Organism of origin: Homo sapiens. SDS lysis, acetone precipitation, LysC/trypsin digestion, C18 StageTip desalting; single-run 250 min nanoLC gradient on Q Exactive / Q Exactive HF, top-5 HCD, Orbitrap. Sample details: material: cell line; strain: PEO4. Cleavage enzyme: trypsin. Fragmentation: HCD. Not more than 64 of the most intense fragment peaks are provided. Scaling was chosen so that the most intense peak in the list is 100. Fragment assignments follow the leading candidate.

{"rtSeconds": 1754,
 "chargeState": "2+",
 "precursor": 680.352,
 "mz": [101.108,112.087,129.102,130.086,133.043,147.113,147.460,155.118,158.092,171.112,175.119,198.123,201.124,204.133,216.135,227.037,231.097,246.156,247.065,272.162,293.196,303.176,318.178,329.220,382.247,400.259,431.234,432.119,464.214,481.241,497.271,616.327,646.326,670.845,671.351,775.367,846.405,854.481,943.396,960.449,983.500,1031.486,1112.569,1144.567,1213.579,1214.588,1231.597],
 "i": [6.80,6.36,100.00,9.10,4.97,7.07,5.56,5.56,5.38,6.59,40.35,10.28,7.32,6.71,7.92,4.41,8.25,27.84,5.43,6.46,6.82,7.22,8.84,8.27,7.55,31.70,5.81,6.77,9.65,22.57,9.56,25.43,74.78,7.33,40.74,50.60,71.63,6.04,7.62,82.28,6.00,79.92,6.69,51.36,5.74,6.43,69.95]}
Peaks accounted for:
- 175.119: y1 +R
- 303.176: y2 +Q
- 431.234: y3 +Q
- 646.326: y5 +SQ
- 775.367: y6 +E
- 846.405: y7 +A
- 960.449: y8 +N
- 1031.486: y9 +A
- 1144.567: y10 +L
- 1231.597: y11 +S
- 216.135: b2 +KS
- 329.220: b3 +L
- 400.259: b4 +A
- 158.092: y1-NH3
- 1213.579: y11-H2O
- 1214.588: y11-NH3
- 198.123: b2-H2O
- 382.247: b4-H2O
- 497.271: b5-NH3
- 101.108: a1
- 671.351: precursor-H2O++
- 201.124: SL internal
- 272.162: SLA internal
- 112.087: R-NH3 immonium
Top candidate: KSLANAESQQQR - 99%
Mods: none
Source protein: GPN-loop GTPase 1 (GPN1, Q9HCN4)
Location: 278-289
Taxon: Homo sapiens